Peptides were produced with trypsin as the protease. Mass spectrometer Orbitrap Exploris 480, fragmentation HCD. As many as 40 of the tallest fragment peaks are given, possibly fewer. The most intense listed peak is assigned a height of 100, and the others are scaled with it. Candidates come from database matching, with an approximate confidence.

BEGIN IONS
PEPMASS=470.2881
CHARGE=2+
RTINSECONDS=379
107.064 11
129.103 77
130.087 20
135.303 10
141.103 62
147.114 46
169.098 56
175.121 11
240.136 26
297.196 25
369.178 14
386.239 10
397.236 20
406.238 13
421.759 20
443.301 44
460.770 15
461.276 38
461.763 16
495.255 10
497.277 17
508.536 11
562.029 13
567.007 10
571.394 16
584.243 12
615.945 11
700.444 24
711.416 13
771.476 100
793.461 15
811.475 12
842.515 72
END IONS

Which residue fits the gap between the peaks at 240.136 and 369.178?
The distance between the peaks is 129.042, which fits the residue mass of glutamate (E), 129.043.

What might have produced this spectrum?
{"PAAEKPAKK": 0.99}

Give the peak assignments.
y1 = 147.114; y4 = 443.301; y5 = 571.394; y6 = 700.444; y7 = 771.476; y7^2 = 386.239; y8 = 842.515; y8^2 = 421.759; b2 = 169.098; b3 = 240.136; b4 = 369.178; b5 = 497.277; b8 = 793.461; b8^2 = 397.236; y1-H2O = 129.103; y1-NH3 = 130.087; a2 = 141.103; p-H2O^2 = 461.276; KPA internal = 297.196